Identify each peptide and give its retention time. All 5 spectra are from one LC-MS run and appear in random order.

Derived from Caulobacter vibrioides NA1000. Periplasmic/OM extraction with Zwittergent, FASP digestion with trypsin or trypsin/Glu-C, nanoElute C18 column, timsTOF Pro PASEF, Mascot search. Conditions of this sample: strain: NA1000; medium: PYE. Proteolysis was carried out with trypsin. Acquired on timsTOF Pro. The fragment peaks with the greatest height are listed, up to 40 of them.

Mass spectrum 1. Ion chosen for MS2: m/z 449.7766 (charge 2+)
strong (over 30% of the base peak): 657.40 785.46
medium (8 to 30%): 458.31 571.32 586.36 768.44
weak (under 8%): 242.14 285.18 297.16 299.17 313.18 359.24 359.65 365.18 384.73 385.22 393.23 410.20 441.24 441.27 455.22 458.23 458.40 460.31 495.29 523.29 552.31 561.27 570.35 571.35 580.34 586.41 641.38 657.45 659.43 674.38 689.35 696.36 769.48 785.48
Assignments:
359.24,y3+ +IAR
458.31,y4+ +V
586.36,y5+ +Q
657.40,y6+ +A
785.46,y7+ +Q
393.23,y7++
242.14,b2+ +IQ
313.18,b3+ +A
441.24,b4+ +Q
441.27,y4-NH3+
768.44,y7-NH3+
523.29,b5-NH3+
Suggested sequence: IQAQVIAR [high]
Elution time: 21.4 minutes

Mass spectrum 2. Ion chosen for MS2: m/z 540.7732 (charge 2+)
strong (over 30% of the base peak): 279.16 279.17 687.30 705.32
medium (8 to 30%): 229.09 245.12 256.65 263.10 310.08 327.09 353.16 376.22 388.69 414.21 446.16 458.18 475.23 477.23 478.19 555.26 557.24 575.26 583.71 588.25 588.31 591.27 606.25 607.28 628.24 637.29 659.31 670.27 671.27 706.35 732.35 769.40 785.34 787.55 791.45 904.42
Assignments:
279.17,y2+ +FL
376.22,y3+ +P
477.23,b4+
591.27,b5+ +N
705.32,b6+ +N
785.34,b7-NH3+
Suggested sequence: FTLDNNPFL [fairly high]
Elution time: 53.9 minutes

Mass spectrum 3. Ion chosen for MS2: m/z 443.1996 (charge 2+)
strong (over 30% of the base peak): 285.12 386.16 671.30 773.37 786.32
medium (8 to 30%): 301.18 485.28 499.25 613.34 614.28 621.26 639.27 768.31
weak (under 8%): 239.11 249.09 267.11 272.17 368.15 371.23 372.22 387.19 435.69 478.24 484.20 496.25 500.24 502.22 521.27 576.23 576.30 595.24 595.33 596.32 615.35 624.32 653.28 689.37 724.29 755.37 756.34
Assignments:
285.12,y2+ +HE
386.16,y3+ +T
499.25,y4+ +I
614.28,y5+ +D
671.30,y6+ +G
786.32,y7+ +D
500.24,b5+
267.11,y2-H2O+
368.15,y3-H2O+
653.28,y6-H2O+
768.31,y7-H2O+
239.11,int. TH
387.19,int. GDIT
Suggested sequence: VDGDITHE [high]
Elution time: 15.9 minutes

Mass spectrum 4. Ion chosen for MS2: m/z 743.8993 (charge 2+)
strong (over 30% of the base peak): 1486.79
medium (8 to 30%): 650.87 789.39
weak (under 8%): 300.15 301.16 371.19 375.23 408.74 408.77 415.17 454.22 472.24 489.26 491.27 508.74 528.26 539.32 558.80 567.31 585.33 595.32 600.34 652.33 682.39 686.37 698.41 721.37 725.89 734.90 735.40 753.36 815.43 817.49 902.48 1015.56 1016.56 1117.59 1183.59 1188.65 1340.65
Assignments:
375.23,y3+ +LDK
489.26,y4+ +N
652.33,y5+ +Y
789.39,y6+ +H
902.48,y7+ +L
1015.56,y8+ +L
558.80,y9++ +T
650.87,y11++ +LA
686.37,y12++ +A
300.15,b3+ +DAL
371.19,b4+ +A
472.24,b5+ +T
585.33,b6+ +L
698.41,b7+ +L
454.22,b5-H2O+
567.31,b6-H2O+
734.90,precursor-H2O++
735.40,precursor-NH3++
1486.79,precursor+
528.26,int. LHYN
1016.56,y8+ isotope
Suggested sequence: DALATLLHYNLDK [high]
Elution time: 47.3 minutes

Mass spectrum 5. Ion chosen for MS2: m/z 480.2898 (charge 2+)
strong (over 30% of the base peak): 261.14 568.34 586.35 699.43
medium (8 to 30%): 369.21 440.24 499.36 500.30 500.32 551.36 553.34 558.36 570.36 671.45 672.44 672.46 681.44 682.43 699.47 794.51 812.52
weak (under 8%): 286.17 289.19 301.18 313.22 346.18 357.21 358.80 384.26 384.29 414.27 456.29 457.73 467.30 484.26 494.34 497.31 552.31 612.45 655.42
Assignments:
261.14,y2+ +LE
301.18,b3+ +KAT
414.27,b4+ +L
586.35,b6+ +TA
699.43,b7+ +L
812.52,b8+ +L
497.31,b5-H2O+
568.34,b6-H2O+
794.51,b8-H2O+
286.17,int. ATL
Suggested sequence: KATLTALLE [high]
Elution time: 38.3 minutes